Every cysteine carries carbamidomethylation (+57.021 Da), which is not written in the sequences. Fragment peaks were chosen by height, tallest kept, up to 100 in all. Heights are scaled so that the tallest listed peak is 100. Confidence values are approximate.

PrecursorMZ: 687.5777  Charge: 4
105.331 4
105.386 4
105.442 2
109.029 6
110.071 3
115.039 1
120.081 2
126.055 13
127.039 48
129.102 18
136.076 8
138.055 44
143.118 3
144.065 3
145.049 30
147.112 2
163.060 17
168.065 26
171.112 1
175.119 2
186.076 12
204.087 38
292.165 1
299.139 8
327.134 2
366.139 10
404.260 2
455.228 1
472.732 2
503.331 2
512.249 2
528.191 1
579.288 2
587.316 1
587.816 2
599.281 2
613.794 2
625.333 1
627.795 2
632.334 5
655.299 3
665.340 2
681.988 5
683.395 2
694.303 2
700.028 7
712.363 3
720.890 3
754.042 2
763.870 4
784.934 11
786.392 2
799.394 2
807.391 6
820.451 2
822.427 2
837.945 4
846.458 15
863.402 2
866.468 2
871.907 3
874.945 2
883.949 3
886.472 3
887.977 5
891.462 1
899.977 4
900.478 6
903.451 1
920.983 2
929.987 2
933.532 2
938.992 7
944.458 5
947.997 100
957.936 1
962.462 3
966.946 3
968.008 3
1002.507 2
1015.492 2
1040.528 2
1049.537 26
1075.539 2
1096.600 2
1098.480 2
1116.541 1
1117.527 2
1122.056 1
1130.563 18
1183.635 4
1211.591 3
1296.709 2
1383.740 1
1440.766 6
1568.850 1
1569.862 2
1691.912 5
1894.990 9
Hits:
* YYKGSLSYLN[+1054.3700]VTRK with an M+1 precursor (0.90)
Modifications: an N-glycan of composition HexNAc2Hex4 on N10
Formula: C118H188N22O52
Backbone bonds with an ion: 11 of 13
From protein: Cathepsin D (CTSD, P07339)
Position in protein: 254-267
Annotation:
m/z 147.11: y1
m/z 404.26: y3
m/z 503.33: y4
m/z 683.40: y12^2
m/z 327.13: b2
m/z 455.23: b3
m/z 512.25: b4
m/z 599.28: b5
m/z 712.36: b6
m/z 799.39: b7
m/z 962.46: b8
m/z 1075.54: b9
m/z 129.10: y1-H2O
m/z 944.46: b8-H2O
m/z 472.73: b8-H2O^2
m/z 299.14: a2
m/z 138.06: HexNAc fragment oxonium
m/z 144.07: HexNAc fragment oxonium
m/z 168.07: HexNAc-2H2O oxonium
m/z 186.08: HexNAc-H2O oxonium
m/z 204.09: HexNAc oxonium
m/z 366.14: HexHexNAc oxonium
m/z 528.19: Hex2HexNAc oxonium
m/z 632.33: Y1^3
m/z 700.03: Y2^3
m/z 754.04: Y3^3
m/z 846.46: Y0^2
m/z 948.00: Y1^2
m/z 1049.54: Y2^2
m/z 1130.56: Y3^2
m/z 1211.59: Y4^2
m/z 1691.91: Y0
m/z 1894.99: Y1
m/z 292.17: int(YK)
m/z 136.08: imm(Y)

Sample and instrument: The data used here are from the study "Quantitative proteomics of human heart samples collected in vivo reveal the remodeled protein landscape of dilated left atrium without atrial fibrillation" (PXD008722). Sample: Homo sapiens. Sample details: material: right atrium biopsy; clinical group: mitral valve regurgitation; fraction: 6. The digesting enzyme was trypsin. Instrument: Q Exactive (fragmentation by HCD).